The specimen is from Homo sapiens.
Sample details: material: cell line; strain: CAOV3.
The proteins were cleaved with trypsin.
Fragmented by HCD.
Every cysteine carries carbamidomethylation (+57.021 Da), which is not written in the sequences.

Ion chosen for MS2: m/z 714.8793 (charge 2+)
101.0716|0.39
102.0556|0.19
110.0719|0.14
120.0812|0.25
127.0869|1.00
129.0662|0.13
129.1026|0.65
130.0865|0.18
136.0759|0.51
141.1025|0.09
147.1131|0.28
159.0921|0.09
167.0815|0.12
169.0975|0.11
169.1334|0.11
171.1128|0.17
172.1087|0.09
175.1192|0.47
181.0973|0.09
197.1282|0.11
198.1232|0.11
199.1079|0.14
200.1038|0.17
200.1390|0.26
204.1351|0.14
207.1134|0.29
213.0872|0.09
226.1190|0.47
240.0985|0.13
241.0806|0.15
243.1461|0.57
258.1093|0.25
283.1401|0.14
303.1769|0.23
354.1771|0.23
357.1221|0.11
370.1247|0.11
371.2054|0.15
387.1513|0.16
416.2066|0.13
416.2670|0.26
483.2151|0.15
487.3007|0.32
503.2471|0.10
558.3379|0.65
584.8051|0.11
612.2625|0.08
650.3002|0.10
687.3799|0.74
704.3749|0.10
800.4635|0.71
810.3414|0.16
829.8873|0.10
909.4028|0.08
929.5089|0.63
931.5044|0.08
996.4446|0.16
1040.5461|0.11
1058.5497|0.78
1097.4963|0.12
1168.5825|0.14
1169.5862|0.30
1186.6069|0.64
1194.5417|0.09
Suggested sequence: (carb)-AKQEELEAALQR
Estimated confidence: almost certain, 99%
Mods: carbamylation on the N-terminus | Formula: C59H101N19O22 | Monoisotopic mass: 1427.7369 Da | Matched intensity: 54% | Protein match: Keratin, type II cytoskeletal 7 (KRT7, P08729) | Residues: 352-363 | Species: Homo sapiens | Neutral mass: 1427.744 Da | Order taken from the database: A1-K2
Peak assignments: [(175.1192, "y1 +R"), (303.1769, "y2 +Q"), (416.2670, "y3 +L"), (487.3007, "y4 +A"), (558.3379, "y5 +A"), (687.3799, "y6 +E"), (800.4635, "y7 +L"), (929.5089, "y8 +E"), (1058.5497, "y9 +E"), (1186.6069, "y10 +Q"), (243.1461, "b2 +(carb)-AK"), (371.2054, "b3 +Q"), (1040.5461, "y9-18"), (1169.5862, "y10-17"), (584.8051, "y10-18(2+)"), (226.1190, "b2-17"), (354.1771, "b3-17"), (612.2625, "b5-17"), (240.0985, "int(QE-18)"), (258.1093, "int(QE)"), (387.1513, "int(QEE)"), (101.0716, "imm. Q"), (102.0556, "imm. E")]